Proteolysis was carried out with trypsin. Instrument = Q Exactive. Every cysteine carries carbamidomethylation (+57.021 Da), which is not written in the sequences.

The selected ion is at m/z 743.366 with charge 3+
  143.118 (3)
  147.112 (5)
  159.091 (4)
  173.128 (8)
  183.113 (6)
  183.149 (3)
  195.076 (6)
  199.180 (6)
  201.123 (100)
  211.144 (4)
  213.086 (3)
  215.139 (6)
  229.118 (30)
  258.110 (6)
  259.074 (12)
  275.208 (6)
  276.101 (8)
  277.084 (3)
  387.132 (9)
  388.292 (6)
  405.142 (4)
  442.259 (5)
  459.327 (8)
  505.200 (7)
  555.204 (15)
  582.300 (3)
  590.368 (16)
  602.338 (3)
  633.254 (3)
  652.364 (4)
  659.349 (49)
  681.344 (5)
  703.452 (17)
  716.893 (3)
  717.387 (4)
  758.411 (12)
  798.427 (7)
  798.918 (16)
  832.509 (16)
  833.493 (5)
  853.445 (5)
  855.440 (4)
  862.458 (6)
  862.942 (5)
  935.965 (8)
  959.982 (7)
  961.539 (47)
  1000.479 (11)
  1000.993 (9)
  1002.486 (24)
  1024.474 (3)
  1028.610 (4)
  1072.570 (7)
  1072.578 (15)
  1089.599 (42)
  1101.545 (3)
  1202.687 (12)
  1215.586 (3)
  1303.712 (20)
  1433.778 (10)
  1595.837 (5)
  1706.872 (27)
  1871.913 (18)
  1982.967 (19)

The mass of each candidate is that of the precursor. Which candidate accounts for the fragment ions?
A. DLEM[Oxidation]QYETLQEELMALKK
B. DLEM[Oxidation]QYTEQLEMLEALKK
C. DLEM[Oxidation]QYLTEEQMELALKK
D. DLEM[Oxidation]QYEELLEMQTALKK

(A)

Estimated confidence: almost certain
Matched peaks: {"147.112": "y1", "275.208": "y2", "388.292": "y3", "459.327": "y4", "590.368": "y5", "703.452": "y6", "832.509": "y7", "961.539": "y8", "1089.599": "y9", "1202.687": "y10", "1303.712": "y11", "652.364": "y11²⁺", "716.893": "y12²⁺", "1595.837": "y13", "798.427": "y13²⁺", "862.458": "y14²⁺", "935.965": "y15²⁺", "1000.479": "y16²⁺", "229.118": "b2", "505.200": "b4", "633.254": "b5", "1072.570": "y9-NH3", "1706.872": "y14-NH3", "853.445": "y14-H2O²⁺", "1982.967": "y16-NH3", "201.123": "a2", "215.139": "int(TL)", "258.110": "int(QE)", "259.074": "int(EM[Oxidation]-H2O)", "276.101": "int(M[Oxidation]Q)", "277.084": "int(EM[Oxidation])", "387.132": "int(EM[Oxidation]Q-H2O)", "405.142": "int(EM[Oxidation]Q)"}